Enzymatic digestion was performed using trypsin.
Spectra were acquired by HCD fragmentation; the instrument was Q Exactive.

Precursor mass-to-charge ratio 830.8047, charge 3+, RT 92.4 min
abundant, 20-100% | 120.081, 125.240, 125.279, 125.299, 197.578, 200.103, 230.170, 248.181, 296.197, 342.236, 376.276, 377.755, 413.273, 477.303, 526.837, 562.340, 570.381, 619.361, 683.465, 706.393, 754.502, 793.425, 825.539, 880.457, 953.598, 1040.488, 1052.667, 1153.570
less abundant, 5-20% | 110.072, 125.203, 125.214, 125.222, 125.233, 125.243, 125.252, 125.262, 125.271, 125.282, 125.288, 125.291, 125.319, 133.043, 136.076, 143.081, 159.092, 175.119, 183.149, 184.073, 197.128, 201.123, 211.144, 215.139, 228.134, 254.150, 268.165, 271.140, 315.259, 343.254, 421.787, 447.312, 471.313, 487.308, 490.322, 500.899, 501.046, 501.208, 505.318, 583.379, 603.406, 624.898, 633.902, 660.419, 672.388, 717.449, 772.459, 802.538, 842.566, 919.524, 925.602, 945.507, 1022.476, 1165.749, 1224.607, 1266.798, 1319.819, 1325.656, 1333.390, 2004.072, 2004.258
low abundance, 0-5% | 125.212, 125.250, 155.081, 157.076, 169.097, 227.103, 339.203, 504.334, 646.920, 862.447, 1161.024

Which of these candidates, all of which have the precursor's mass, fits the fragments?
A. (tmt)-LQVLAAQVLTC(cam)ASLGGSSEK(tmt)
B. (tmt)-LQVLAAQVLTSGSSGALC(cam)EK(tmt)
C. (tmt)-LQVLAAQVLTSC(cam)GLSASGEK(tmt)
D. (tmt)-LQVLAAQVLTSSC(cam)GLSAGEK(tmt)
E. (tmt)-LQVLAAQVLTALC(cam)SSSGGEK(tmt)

(tmt)-LQVLAAQVLTALC(cam)SSSGGEK(tmt), labeled E.

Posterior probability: 99%
Annotated peaks: imm(C(cam)) (133.043), internal AA (143.081), internal LT-H2O (197.128), internal AQ (200.103), internal LT (215.139), internal QV (228.134), intact tag (230.170), internal AAQ (271.140), a1 (315.259), b1 (343.254), y1 (376.276), b2 (471.313), y2-H2O (487.308), y2 (505.318), y3 (562.340), b3 (570.381), y4 (619.361), b4 (683.465), y5 (706.393), b5 (754.502), y6 (793.425), b6 (825.539), y7-H2O (862.447), y7 (880.457), a7 (925.602), b7 (953.598), y8-H2O (1022.476), y8 (1040.488), b8 (1052.667), y9 (1153.570), b9 (1165.749), y10 (1224.607), b10 (1266.798), b11-H2O (1319.819), y11 (1325.656)